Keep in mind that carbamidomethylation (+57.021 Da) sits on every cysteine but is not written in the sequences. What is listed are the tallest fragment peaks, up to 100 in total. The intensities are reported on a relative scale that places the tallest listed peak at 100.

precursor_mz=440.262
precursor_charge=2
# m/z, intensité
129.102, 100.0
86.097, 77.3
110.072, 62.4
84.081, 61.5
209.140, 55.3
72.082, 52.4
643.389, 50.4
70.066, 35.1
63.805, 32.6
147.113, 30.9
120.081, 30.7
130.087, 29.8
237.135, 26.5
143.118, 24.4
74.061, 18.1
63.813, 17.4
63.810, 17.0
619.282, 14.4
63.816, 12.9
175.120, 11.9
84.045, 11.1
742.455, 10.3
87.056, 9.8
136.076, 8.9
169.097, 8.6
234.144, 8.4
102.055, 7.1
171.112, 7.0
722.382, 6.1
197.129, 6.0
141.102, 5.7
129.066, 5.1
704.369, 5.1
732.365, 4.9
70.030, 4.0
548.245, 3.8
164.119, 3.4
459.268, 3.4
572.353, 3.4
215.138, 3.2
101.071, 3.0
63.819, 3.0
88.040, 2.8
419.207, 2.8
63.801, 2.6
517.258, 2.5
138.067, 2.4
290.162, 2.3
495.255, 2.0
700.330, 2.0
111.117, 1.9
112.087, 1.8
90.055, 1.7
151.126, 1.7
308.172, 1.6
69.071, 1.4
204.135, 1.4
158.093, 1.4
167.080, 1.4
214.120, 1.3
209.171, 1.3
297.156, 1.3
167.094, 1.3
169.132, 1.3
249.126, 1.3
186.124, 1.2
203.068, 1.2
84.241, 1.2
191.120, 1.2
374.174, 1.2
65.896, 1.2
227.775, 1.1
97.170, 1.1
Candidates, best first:
1) HVALAVGGR | high, 98%
Share of listed intensity explained: 38% | Cleavages seen: 5 of 8 | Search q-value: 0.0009 | Neutral mass: 878.509 Da | Residues the ladder does not order: A5-G8
Marked peaks:
86.097  immonium L/I
110.072  immonium H
209.140  a2
72.082  immonium V
643.389  y7
237.135  b2
175.120  y1
742.455  y8
459.268  y5
572.353  y6
290.162  b3-18
112.087  immonium R-17
308.172  b3
158.093  y1-17
214.120  int. VGG

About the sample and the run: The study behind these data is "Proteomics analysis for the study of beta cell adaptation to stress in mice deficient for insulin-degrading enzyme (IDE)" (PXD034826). The origin of the sample is Mus musculus. The sample: strain: NOD; material: pancreatic islets. Enzyme: trypsin. MS used: timsTOF. Charge deconvolution was applied to those fragments whose charge was readable.